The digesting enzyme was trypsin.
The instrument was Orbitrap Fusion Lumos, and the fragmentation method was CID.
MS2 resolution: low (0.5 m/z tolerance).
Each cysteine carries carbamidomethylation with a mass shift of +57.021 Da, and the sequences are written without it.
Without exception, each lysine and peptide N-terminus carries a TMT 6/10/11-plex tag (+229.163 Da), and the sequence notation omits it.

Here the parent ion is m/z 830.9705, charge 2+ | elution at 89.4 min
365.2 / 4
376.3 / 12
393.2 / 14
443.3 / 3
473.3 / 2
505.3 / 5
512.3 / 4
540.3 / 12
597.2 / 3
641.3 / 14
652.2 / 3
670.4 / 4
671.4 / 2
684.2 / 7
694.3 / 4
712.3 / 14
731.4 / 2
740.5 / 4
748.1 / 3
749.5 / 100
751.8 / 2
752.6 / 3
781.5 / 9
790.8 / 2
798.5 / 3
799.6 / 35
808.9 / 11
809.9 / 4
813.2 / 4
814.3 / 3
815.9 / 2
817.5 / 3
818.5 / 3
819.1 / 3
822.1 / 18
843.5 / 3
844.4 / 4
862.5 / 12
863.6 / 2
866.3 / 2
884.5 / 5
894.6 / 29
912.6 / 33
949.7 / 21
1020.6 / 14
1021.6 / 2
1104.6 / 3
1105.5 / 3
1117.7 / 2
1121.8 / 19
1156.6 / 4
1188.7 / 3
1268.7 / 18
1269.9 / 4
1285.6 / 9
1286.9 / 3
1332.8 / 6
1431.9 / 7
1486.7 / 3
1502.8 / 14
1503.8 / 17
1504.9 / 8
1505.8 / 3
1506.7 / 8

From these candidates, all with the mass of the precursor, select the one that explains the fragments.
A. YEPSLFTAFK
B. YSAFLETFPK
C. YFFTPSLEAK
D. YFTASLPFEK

YFTASLPFEK, listed as D. b and y ions that find a matching peak: 5 for A, 6 for B, 6 for C and 17 for D.

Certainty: 99%
Assigned peaks:
mz,ion
376.3,y1+
505.3,y2+
652.2,y3+
749.5,y4+
862.5,y5+
949.7,y6+
1020.6,y7+
1121.8,y8+
1268.7,y9+
393.2,b1+
540.3,b2+
641.3,b3+
712.3,b4+
799.6,b5+
912.6,b6+
1156.6,b8+
1285.6,b9+
731.4,y4-H2O+
844.4,y5-H2O+
1104.6,y8-NH3+
694.3,b4-H2O+
781.5,b5-H2O+
894.6,b6-H2O+
365.2,a1+
512.3,a2+
884.5,a6+
822.1,p-H2O++
863.6,y5+ iso1
1021.6,y7+ iso1
1269.9,y9+ iso1